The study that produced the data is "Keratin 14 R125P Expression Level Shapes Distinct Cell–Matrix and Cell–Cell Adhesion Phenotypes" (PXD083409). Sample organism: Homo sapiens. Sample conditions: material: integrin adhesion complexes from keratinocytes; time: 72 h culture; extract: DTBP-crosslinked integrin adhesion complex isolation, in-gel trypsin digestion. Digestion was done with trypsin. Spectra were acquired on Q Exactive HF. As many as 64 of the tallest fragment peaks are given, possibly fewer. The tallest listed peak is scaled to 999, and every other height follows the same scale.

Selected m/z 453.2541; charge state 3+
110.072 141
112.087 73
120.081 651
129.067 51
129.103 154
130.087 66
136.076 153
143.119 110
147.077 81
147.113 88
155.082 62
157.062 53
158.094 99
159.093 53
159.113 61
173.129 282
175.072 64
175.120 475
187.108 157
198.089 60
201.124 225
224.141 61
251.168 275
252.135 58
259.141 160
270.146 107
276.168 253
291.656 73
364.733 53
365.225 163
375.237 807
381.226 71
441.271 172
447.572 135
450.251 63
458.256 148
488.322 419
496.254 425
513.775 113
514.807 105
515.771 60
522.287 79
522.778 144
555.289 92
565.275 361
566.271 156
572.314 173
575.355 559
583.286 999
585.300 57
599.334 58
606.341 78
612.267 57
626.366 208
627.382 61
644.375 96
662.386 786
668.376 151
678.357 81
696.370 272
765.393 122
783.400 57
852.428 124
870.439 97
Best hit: [Gln->pyro-Glu]-QLTWAISSLVTR
Reliability: 0.60
Close rivals: [Gln->pyro-Glu]-QLTWASISLVTR (0.10); other (0.30)
Two adjacent residues could be the other way round.
Ions assigned for the first candidate:
- y1, 175.12
- y2, 276.17
- y3, 375.24
- y4, 488.32
- y5, 575.36
- y6, 662.39
- b5, 583.29
- b6, 696.37
- b7, 783.40
- b8, 870.44
- y1-NH3, 158.09
- y2-NH3, 259.14
- y6-H2O, 644.38
- b5-H2O, 565.28
- b6-H2O, 678.36
- b7-H2O, 765.39
- b8-H2O, 852.43
- a6, 668.38
- internal SS-CO, 147.08
- internal SS-H2O, 157.06
- internal IS-CO, 173.13
- internal SS, 175.07
- internal IS, 201.12
- imm(R-NH3), 112.09
- imm(W), 159.09